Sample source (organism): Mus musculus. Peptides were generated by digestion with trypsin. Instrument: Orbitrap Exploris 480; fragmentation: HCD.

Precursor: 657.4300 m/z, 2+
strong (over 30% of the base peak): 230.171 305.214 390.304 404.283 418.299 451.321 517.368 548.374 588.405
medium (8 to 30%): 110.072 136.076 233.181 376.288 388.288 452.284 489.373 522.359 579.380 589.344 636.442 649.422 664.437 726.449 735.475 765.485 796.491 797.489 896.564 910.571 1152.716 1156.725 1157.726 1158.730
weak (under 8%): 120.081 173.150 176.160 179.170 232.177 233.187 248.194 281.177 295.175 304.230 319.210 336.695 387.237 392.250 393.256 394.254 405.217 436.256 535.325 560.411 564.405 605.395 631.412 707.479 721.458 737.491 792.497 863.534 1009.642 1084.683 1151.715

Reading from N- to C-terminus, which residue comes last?
Lysine (K)

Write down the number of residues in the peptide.
Residue count: 7.

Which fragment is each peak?
451.321 -> y1 +K(+304.21) | 522.359 -> y2 +A | 579.380 -> y3 +G | 726.449 -> y4 +F | 797.489 -> y5 +A | 910.571 -> y6 +L | 404.283 -> b1 +(+304.21)-V | 517.368 -> b2 +L | 588.405 -> b3 +A | 735.475 -> b4 +F | 792.497 -> b5 +G | 863.534 -> b6 +A | 376.288 -> a1 | 489.373 -> a2 | 560.411 -> a3 | 707.479 -> a4 | 120.081 -> imm. F | 305.214 -> whole tag

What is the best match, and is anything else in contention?
(+304.21)-VLAFGAK(+304.21)
Probability: 90%

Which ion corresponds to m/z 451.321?
The identity of the m/z 451.321 peak is y1: the last residue (K), charge 1+.

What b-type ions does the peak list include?
b1, b2, b3, b4, b5 and b6.

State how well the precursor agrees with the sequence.
m/z (calc) = 657.4255; error = +6.9 ppm.